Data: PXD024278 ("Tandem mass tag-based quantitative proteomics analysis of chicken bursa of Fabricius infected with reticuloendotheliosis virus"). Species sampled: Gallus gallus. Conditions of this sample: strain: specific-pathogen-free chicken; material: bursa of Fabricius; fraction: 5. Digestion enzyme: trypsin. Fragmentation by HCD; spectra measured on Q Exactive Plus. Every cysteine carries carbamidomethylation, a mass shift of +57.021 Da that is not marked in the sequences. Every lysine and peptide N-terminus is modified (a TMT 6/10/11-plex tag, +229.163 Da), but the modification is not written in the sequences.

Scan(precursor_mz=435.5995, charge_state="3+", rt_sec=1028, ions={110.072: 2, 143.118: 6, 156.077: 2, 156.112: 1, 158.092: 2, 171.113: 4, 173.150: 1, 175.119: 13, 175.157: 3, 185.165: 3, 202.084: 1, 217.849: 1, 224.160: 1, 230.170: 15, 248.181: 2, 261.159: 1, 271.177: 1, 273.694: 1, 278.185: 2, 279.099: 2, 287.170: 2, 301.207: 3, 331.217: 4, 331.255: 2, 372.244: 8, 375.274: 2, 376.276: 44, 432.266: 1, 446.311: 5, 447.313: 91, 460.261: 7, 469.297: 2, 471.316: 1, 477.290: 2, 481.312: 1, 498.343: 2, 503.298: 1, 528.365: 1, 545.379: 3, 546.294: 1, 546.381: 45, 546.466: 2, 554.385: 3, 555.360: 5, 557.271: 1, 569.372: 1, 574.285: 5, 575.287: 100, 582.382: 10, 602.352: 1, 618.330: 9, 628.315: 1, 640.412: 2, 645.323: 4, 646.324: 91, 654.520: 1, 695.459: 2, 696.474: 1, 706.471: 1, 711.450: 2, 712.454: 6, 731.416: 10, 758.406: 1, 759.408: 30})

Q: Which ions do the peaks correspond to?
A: 143.12 VA-CO internal | 171.11 VA internal | 224.16 y2++ | 230.17 tag ion | 273.69 y3++ | 331.22 b1 | 376.28 y1 | 432.27 a2 | 447.31 y2 | 460.26 b2 | 546.38 y3 | 575.29 b3 | 618.33 a4 | 628.32 b4-H2O | 646.32 b4 | 731.42 a5 | 759.41 b5

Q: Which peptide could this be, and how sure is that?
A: TEDAIVAK
Est. probability: 0.99